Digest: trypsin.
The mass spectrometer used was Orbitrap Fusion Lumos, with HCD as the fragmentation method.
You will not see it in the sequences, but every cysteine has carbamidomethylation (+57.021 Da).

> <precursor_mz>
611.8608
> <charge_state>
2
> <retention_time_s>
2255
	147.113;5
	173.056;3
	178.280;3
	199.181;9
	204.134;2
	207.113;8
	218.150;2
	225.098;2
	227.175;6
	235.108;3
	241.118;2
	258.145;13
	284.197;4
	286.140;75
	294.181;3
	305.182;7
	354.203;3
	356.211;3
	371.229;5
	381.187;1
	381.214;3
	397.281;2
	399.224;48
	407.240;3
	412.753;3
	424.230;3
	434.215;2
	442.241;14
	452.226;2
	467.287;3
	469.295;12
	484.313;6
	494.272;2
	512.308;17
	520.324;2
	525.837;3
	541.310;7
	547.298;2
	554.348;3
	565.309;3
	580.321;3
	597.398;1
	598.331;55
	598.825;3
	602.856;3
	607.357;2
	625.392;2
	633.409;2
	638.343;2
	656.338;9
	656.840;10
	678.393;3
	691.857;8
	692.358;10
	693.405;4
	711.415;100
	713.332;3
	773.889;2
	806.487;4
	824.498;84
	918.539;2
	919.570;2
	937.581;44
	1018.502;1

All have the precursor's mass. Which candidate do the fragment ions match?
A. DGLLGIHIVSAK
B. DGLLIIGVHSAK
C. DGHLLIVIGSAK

B: DGLLIIGVHSAK. Matched b and y ions per candidate: 13 for A, 20 for B and 7 for C.

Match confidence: very high
Matched peaks: 147.113 = y1, 218.150 = y2, 305.182 = y3, 442.241 = y4, 541.310 = y5, 598.331 = y6, 711.415 = y7, 356.211 = y7^2, 824.498 = y8, 412.753 = y8^2, 937.581 = y9, 469.295 = y9^2, 525.837 = y10^2, 554.348 = y11^2, 173.056 = b2, 286.140 = b3, 399.224 = b4, 512.308 = b5, 625.392 = b6, 918.539 = b9, 424.230 = y4-H2O, 580.321 = y6-H2O, 693.405 = y7-H2O, 806.487 = y8-H2O, 919.570 = y9-H2O, 381.214 = b4-H2O, 258.145 = a3, 371.229 = a4, 484.313 = a5, 597.398 = a6, 602.856 = precursor-H2O^2, 199.181 = internal-LL-CO, 225.098 = internal-HS, 227.175 = internal-LL, 284.197 = internal-GLL, 381.187 = internal-GVHS, 397.281 = internal-GLLI, 407.240 = internal-IGVH